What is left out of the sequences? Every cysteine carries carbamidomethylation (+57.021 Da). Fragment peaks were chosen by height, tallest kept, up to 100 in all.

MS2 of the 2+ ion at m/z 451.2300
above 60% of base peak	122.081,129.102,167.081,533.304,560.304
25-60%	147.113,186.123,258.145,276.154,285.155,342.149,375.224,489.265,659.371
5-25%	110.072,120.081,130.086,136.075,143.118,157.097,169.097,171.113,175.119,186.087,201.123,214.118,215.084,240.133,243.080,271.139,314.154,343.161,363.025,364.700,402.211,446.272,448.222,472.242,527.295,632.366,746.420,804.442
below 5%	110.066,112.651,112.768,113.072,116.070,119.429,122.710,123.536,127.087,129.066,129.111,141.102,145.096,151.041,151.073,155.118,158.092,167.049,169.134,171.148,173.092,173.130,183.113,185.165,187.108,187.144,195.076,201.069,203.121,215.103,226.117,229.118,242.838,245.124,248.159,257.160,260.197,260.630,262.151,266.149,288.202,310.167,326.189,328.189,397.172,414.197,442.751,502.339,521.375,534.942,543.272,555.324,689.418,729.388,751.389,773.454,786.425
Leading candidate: [Gln->pyro-Glu]-QMVANVEK, 0.90
PTMs: cyclisation to pyroglutamate on the N-terminus | Theoretical neutral mass: 900.4375 Da | Precursor mass error: +8.8 ppm | Bond coverage: 6 of 7 | Source protein: Vesicle transport through interaction with t-SNAREs homolog 1A (VTI1A, Q96AJ9) | Position in protein: 36-43 | Taxon: Homo sapiens | Measured neutral mass: 900.445 Da | Order not fixed by the main ion series: Q1-M2
What each peak is: 129.102 y1-H2O, 130.086 y1-NH3, 147.113 y1, 215.084 a2, 243.080 b2, 258.145 y2-H2O, 276.154 y2, 285.155 int(VAN), 314.154 a3, 342.149 b3, 343.161 int(NVE), 375.224 y3, 414.197 int(ANVE), 472.242 y4-NH3, 489.265 y4, 543.272 y5-NH3, 560.304 y5, 659.371 y6

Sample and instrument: Sampled organism(s): Homo sapiens. The protease used was trypsin. Fragmentation type: HCD.